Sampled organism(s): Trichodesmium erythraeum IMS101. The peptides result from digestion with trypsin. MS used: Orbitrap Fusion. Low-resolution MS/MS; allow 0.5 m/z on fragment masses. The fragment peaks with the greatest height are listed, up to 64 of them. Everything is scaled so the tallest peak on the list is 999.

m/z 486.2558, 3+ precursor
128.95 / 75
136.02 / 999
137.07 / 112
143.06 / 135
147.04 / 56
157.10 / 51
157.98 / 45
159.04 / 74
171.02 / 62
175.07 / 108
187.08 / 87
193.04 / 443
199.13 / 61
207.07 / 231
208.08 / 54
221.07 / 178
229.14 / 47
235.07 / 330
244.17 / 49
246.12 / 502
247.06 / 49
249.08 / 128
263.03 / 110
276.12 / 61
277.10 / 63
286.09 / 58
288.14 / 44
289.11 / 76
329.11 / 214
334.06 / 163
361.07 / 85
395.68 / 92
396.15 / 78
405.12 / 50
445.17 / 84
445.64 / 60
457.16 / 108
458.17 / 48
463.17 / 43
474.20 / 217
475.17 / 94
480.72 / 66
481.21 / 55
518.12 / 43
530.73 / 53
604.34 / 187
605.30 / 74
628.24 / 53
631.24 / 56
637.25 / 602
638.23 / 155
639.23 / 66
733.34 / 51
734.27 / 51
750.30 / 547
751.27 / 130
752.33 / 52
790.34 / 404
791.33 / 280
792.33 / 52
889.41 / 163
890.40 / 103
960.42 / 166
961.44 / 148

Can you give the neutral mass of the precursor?
First m/z − 1.00728, then × 3: 1455.746 Da.

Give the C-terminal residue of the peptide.
It is arginine (R).

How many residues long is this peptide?
It has 13 residues.

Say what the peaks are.
175.07: y1 +R, 329.11: y3 +PG, 457.16: y4 +K, 229.14: y4(2+), 604.34: y5 +F, 733.34: y6 +E, 790.34: y7 +G, 395.68: y7(2+), 889.41: y8 +V, 445.17: y8(2+), 960.42: y9 +A, 480.72: y9(2+), 235.07: b2 +YA, 249.08: b4(2+) +YV, 334.06: b6(2+) +AV, 157.10: y1-18, 207.07: a2, 136.02: immonium Y, 605.30: y5 isotope, 890.40: y8 isotope

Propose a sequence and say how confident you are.
YAYVAVGEFKPGR
Match probability: 99%